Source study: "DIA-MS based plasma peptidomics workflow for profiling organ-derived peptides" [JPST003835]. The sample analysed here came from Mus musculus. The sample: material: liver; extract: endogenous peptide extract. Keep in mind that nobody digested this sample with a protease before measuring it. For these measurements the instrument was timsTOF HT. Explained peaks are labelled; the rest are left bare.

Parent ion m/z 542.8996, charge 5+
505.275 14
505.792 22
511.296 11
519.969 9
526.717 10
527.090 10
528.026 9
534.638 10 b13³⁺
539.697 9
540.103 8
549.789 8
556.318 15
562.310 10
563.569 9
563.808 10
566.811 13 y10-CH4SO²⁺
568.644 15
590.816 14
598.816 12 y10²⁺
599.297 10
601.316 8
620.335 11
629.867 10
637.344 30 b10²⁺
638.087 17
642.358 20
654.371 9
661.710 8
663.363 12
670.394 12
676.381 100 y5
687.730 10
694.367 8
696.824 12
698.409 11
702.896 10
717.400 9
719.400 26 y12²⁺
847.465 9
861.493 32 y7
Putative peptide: KNWQNVRALYIKSTM(+15.99)GKPQRLY (60%); anything else (40%)
Observed mass: 2709.462 Da